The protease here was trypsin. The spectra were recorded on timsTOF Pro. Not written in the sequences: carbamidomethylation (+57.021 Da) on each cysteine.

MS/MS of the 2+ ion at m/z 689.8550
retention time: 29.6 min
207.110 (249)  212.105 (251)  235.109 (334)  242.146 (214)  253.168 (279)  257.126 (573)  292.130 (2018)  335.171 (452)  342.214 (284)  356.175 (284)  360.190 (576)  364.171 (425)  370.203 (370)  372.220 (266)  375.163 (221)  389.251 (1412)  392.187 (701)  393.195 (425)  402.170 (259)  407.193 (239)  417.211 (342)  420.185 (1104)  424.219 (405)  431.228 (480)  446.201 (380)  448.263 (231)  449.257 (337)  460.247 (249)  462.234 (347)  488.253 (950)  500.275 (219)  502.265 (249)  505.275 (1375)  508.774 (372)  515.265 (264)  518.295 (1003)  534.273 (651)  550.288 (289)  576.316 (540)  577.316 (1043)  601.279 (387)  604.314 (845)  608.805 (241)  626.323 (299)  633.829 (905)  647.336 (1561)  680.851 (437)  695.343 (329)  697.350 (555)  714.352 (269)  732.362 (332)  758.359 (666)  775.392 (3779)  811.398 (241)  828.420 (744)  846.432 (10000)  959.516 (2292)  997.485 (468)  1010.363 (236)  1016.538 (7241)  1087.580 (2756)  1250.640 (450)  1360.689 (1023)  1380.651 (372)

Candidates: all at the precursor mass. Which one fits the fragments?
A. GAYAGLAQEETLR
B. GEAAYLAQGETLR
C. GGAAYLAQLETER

A, namely GAYAGLAQEETLR. Tally of matched b and y ions: 14 for A, 2 for B and 8 for C.

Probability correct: 99%
Annotation:
846.43	y7
1016.54	y9
775.39	y6
1087.58	y10
959.52	y8
292.13	b3
647.34	y5
389.25	y3
420.19	b5
518.30	y4
604.31	b7
828.42	y7-H2O
576.32	a7
1250.64	y11
680.85	precursor-H2O++
508.77	y9++
235.11	internal-AY
732.36	b8
714.35	b8-H2O
372.22	y3-NH3
515.27	b6-H2O